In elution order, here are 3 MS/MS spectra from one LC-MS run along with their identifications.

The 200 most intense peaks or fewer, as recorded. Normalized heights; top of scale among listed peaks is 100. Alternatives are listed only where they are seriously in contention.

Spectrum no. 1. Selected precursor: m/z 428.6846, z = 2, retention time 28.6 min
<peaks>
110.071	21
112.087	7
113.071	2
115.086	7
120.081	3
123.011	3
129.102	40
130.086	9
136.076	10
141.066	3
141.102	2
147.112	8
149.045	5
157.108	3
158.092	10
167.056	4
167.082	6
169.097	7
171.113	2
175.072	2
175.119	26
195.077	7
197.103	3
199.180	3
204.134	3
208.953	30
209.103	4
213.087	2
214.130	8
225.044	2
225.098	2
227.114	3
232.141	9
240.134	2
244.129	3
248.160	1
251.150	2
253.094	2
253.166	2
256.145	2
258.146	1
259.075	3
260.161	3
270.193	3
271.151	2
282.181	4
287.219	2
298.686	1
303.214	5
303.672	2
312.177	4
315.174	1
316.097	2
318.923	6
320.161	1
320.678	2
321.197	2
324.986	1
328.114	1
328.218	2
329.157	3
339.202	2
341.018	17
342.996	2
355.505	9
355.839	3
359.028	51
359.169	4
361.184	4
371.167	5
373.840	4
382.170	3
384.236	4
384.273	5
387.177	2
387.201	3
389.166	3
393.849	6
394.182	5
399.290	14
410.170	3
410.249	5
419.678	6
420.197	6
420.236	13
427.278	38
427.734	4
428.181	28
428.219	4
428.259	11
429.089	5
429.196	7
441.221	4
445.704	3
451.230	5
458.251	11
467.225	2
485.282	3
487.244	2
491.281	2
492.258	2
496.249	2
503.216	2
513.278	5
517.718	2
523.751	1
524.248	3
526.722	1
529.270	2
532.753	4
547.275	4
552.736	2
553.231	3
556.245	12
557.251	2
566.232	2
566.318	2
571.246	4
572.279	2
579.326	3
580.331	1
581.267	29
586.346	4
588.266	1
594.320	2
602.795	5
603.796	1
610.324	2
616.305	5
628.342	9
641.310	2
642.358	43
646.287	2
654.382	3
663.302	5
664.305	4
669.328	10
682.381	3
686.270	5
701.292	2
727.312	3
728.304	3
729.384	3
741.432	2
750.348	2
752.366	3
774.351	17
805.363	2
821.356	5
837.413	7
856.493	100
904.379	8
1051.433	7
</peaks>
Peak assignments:
112.087	R-NH3 immonium
136.076	Y immonium
157.108	y1-H2O
158.092	y1-NH3
175.119	y1
214.130	y2-H2O
232.141	y2
259.075	b2-NH3
316.097	b3-NH3
361.184	y3
419.678	prec-H2O^2
524.248	y4
581.267	y5
664.305	y6-CH4SO
728.304	y6
Proposed peptide: QM[Oxidation]GYEGR [0.90]
Precursor error: +0.2 ppm
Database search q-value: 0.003

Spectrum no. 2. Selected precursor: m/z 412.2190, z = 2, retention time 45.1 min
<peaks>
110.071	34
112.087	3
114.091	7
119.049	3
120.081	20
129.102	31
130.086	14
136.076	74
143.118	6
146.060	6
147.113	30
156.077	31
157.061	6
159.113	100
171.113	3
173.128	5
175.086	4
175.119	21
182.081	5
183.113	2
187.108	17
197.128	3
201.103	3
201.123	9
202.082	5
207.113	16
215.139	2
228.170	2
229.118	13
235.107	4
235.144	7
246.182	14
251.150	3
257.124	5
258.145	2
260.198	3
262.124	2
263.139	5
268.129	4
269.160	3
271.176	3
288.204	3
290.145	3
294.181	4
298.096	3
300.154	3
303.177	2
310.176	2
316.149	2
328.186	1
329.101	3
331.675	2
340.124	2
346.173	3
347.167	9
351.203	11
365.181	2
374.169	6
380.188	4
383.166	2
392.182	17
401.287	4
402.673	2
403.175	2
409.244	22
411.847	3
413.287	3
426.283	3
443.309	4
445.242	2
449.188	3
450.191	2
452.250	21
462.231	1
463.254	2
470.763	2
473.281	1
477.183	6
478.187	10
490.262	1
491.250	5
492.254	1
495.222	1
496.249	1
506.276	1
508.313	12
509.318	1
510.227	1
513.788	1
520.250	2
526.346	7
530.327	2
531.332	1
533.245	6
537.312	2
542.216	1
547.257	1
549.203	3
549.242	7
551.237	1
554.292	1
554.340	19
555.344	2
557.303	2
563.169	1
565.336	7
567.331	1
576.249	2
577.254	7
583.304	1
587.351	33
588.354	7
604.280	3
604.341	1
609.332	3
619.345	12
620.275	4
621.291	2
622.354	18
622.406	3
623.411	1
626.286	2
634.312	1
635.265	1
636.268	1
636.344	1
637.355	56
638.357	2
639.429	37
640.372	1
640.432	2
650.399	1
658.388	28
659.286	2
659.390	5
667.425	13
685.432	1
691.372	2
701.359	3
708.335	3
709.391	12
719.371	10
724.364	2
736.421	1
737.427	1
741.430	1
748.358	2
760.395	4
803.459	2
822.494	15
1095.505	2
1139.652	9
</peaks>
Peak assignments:
120.081	F immonium
129.102	y1-H2O
130.086	y1-NH3
147.113	y1
202.082	b2
294.181	y2
351.203	y3
452.250	y4
565.336	y5
604.341	y6-H2O
622.354	y6
691.372	y7-H2O
709.391	y7
Proposed peptide: NSGLTGFK [0.90]
Precursor error: -0.1 ppm
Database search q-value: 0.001
Probably mixed in: YAGEIIR (2+), giving y1 175.119, b2 235.107, y2 288.204, y3 401.287, y4 530.327, y5 587.351, y6 658.388

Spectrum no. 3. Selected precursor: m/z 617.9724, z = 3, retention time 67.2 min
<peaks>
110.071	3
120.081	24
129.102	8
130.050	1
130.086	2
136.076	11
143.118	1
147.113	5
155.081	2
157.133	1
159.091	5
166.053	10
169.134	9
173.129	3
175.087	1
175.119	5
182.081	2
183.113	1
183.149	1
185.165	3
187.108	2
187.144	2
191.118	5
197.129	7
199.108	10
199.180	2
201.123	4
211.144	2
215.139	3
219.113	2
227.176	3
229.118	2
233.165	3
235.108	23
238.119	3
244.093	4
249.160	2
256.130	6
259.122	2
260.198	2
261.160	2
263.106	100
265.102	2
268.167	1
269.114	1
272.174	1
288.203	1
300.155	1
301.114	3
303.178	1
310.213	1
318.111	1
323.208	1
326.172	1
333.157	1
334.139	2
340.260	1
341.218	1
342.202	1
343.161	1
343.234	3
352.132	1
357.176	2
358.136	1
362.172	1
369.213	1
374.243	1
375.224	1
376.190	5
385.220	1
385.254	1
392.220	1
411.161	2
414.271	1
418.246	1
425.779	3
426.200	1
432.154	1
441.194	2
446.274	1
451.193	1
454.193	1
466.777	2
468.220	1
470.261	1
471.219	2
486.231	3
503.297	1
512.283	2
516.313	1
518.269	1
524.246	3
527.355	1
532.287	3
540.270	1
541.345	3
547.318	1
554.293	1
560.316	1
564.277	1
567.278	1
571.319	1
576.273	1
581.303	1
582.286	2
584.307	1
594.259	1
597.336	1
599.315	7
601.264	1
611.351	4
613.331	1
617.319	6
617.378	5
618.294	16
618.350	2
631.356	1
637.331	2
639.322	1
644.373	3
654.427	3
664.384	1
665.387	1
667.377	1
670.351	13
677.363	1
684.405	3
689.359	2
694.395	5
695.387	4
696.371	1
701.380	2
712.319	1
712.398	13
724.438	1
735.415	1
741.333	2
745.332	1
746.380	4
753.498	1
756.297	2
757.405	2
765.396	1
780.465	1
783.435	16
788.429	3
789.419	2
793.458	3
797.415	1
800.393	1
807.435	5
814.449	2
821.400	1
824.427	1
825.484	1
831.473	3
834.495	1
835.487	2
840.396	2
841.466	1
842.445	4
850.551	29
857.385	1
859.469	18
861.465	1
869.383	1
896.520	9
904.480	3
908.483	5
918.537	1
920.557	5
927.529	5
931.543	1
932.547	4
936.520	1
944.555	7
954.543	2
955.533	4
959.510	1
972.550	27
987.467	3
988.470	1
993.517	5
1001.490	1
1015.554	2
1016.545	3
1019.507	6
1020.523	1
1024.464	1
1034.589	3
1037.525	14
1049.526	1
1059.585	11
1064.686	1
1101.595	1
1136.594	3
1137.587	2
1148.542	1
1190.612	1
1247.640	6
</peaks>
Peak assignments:
110.071	H immonium
120.081	F immonium
129.102	y1-H2O
130.086	y1-NH3
136.076	Y immonium
147.113	y1
235.108	a2
260.198	y2
263.106	b2
301.114	int(NEG)
318.111	int(EGM)
343.161	int(VNE)
352.132	int(GMY)
362.172	b3
375.224	y3
392.220	y7^2
411.161	int(GTHD)
432.154	int(NEGM)
512.283	y4
613.331	y5
670.351	y6
783.435	y7
896.520	y8
1059.585	y9
1247.640	y11
Proposed peptide: DFVNEGMYIIGTHDLK [0.99]
Precursor error: +4.4 ppm
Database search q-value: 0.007

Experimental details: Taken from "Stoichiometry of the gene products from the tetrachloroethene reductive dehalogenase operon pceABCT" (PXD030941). Proteins were subjected to digestion with trypsin. Source instrument: Orbitrap Exploris 480.